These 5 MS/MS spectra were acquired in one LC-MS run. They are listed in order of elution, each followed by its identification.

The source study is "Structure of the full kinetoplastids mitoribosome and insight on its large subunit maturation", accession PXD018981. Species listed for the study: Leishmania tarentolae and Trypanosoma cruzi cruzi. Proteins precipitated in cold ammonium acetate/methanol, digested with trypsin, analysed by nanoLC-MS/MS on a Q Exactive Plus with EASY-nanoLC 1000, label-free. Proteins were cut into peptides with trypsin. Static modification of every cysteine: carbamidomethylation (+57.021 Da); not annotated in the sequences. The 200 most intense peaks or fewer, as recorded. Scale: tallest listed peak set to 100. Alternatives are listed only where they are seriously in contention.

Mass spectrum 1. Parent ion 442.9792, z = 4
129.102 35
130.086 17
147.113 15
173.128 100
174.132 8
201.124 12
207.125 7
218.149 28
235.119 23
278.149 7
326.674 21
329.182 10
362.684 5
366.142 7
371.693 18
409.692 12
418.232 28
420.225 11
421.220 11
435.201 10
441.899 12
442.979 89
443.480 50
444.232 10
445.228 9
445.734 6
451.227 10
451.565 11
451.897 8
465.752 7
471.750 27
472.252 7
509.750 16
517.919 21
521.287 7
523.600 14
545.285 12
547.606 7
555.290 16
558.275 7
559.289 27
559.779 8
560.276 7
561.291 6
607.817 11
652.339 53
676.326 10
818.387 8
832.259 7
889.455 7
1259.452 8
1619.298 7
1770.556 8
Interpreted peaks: [(129.102, "y1-18"), (130.086, "y1-17"), (147.113, "y1"), (173.128, "a2"), (174.132, "a2 iso1"), (201.124, "b2"), (207.125, "internal-PH-28"), (218.149, "y2"), (235.119, "internal-PH"), (278.149, "y5^2"), (326.674, "y6^2"), (329.182, "y3-18"), (418.232, "y4"), (421.220, "y15^4"), (435.201, "internal-PHAE"), (442.979, "precursor^4"), (451.227, "b12^3"), (451.565, "b12^3 iso1"), (451.897, "b12^3 iso2"), (509.750, "b9^2"), (517.919, "b14^3"), (523.600, "y14^3"), (555.290, "y5"), (559.289, "b10^2"), (561.291, "y15^3"), (607.817, "b11^2"), (652.339, "y6"), (676.326, "b12^2")]
Ranked matches:
- SLKRGQCGMVPHAEAK: 99%
Modified residues: only the fixed ones; Chemical formula: C73H125N25O22S2; Calculated monoisotopic mass: 1767.8872 Da; Error: +0.3 ppm

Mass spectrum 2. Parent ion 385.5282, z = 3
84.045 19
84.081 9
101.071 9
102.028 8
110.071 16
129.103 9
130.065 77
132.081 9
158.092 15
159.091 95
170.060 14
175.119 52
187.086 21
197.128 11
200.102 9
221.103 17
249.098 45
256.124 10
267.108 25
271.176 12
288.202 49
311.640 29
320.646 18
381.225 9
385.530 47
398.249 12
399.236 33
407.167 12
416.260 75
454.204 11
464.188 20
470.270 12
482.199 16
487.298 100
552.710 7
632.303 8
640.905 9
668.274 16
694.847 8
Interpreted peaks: [(84.045, "imm. E-18"), (101.071, "imm. Q"), (110.071, "imm. H"), (158.092, "y1-17"), (159.091, "imm. W"), (175.119, "y1"), (200.102, "internal-AQ"), (249.098, "b2-18"), (267.108, "b2"), (271.176, "y2-17"), (288.202, "y2"), (385.530, "precursor^3"), (398.249, "y3-18"), (399.236, "y3-17"), (407.167, "b4-18"), (416.260, "y3"), (454.204, "a5"), (464.188, "b5-18"), (470.270, "y4-17"), (482.199, "b5"), (487.298, "y4"), (668.274, "b6")]
Ranked matches:
- EHGTGWAQLR: 99%
Modified residues: none; Chemical formula: C50H75N17O15; Calculated monoisotopic mass: 1153.5629 Da; Error: -0.1 ppm

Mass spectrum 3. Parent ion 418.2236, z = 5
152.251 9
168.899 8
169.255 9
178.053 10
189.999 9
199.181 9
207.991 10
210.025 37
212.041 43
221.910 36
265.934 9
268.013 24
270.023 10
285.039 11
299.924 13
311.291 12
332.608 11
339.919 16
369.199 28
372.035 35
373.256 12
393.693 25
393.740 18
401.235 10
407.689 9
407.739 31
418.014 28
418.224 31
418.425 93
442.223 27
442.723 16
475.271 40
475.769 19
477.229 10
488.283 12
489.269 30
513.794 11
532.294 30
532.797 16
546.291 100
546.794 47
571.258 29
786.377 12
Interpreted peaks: [(369.199, "y3"), (393.693, "y7^2"), (407.739, "b6^2"), (418.224, "precursor^5"), (442.223, "y8^2"), (442.723, "y8^2 iso1"), (489.269, "b7^2"), (546.291, "b8^2"), (546.794, "b8^2 iso1"), (571.258, "y5")]
Ranked matches:
- RQLRPYYNLPSKSDHGR: 90%
Modified residues: none; Chemical formula: C91H143N31O26; Calculated monoisotopic mass: 2086.0821 Da; Error: -0.2 ppm

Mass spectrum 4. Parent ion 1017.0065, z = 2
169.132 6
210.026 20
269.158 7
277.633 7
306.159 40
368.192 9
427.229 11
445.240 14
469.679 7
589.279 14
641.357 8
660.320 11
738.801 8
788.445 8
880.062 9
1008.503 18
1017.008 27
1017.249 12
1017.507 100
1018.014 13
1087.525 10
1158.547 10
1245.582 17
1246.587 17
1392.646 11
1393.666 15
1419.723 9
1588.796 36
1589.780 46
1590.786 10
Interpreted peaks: [(269.158, "b3-18"), (306.159, "y2"), (427.229, "b5-18"), (445.240, "b5"), (589.279, "y5"), (641.357, "b7"), (660.320, "y6"), (788.445, "b8"), (1008.503, "precursor-17^2"), (1017.008, "precursor^2"), (1087.525, "y11"), (1158.547, "y12"), (1245.582, "y13"), (1246.587, "y13 iso1"), (1392.646, "y14"), (1588.796, "y16")]
Ranked matches:
- SKAGTPVFSAGGAEIAPADMR: 90%
Modified residues: none; Chemical formula: C87H141N25O29S; Calculated monoisotopic mass: 2032.0048 Da; Error: -3.1 ppm

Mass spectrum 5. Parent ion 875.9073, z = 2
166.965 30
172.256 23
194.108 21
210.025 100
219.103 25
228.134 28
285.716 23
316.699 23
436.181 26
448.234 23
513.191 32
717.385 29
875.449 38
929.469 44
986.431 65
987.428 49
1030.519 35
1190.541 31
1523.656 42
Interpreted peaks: [(228.134, "b2"), (717.385, "y7"), (929.469, "y9"), (1030.519, "y10"), (1190.541, "y11"), (1523.656, "y14")]
Ranked matches:
- VQADFCTPDGDLVTGR: 90%
Modified residues: only the fixed ones; Chemical formula: C73H115N21O27S; Calculated monoisotopic mass: 1749.7992 Da; Error: +0.5 ppm